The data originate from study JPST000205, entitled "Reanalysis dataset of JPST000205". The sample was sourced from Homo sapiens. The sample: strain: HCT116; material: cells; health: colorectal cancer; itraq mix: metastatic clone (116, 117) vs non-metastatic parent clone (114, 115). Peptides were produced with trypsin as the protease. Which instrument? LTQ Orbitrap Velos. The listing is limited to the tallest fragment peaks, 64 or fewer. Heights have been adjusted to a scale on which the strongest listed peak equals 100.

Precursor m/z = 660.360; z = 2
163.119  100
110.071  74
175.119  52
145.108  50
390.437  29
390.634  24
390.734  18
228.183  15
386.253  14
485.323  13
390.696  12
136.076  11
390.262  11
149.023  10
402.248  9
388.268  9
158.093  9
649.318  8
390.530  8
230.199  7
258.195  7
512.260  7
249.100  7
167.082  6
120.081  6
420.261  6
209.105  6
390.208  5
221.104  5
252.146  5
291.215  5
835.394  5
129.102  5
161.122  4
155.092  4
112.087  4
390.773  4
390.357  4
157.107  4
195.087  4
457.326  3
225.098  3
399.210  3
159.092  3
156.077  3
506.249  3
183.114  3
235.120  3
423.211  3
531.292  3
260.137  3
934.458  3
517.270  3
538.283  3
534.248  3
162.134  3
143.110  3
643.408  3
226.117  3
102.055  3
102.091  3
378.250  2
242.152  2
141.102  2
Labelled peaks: 110.071 = immonium H, 175.119 = y1, 386.253 = b2, 485.323 = b3, 158.093 = y1-17, 649.318 = y5, 230.199 = a1, 258.195 = b1, 512.260 = y4, 835.394 = y6, 112.087 = immonium R-17, 157.107 = y1-18, 457.326 = a3, 159.092 = immonium W, 423.211 = y3-18, 102.055 = immonium E
Peptide call: (itraq4)-IQVWHAEHR (almost certain)
Calculated monoisotopic mass: 1318.7016 Da; Cleavages seen: 6 of 8; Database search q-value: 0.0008; Organism: Homo sapiens; Precursor neutral mass: 1318.705 Da